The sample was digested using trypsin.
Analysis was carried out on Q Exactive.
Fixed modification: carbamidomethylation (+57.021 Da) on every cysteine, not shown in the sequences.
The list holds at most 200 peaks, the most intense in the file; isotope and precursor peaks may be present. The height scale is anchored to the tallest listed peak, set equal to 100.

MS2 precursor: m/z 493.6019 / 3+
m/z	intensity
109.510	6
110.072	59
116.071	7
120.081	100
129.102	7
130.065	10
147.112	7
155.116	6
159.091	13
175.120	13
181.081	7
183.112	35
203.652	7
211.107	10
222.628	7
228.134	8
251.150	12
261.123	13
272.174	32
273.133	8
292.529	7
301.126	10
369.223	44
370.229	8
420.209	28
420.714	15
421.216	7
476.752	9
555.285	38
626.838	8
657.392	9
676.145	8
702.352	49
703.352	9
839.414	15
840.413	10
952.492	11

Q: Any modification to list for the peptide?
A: None.

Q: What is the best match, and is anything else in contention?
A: LNWLLHFGEPPR (99%)

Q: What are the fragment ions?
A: 175.120: y1, 272.174: y2, 369.223: y3, 555.285: y5, 702.352: y6, 839.414: y7, 420.209: y7^2+, 952.492: y8, 476.752: y8^2+, 228.134: b2, 211.107: b2-17, 251.150: internal LH, 273.133: internal NW-28, 301.126: internal NW, 110.072: H immonium, 120.081: F immonium, 159.091: W immonium, 370.229: y3 13C, 420.714: y7^2+ 13C, 421.216: y7^2+ 13C2, 703.352: y6 13C, 840.413: y7 13C

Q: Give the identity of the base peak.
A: The signal at m/z 120.081 is annotated F immonium: the immonium ion of phenylalanine.